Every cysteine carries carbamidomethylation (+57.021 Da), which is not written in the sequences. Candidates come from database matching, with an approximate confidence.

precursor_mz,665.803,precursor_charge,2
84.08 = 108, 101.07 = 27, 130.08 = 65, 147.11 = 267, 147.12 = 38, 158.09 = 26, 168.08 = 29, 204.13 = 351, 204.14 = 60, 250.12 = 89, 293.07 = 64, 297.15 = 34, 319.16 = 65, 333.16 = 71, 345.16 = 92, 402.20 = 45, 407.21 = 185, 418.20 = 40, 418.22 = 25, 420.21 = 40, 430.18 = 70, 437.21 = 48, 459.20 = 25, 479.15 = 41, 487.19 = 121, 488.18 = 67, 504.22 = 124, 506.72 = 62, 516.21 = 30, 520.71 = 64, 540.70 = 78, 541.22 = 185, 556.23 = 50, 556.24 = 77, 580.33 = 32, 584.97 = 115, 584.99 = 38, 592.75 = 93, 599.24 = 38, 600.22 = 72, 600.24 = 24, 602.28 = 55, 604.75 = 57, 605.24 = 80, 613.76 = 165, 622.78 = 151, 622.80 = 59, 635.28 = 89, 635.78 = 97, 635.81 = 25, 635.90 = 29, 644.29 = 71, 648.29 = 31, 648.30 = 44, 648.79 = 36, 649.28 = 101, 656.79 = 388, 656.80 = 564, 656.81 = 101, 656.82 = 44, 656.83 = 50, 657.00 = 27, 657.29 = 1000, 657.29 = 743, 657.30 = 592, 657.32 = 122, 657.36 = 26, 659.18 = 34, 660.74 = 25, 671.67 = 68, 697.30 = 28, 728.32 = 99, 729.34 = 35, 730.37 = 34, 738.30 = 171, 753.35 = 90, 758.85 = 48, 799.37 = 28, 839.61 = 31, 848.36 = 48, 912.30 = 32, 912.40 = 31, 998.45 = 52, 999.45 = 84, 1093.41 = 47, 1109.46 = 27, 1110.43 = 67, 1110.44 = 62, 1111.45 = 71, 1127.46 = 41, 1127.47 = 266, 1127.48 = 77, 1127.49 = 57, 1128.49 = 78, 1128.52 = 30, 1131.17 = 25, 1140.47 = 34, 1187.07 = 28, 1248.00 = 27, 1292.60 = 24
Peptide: unidentified

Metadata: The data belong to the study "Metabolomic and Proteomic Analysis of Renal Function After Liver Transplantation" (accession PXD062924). Organism of origin: Homo sapiens. Sample details: run type: pooled QC; method: iterative MS/MS, 8 µl injection, HSA/immunoglobulin depleted. Protease used: trypsin. Fragmentation: CID.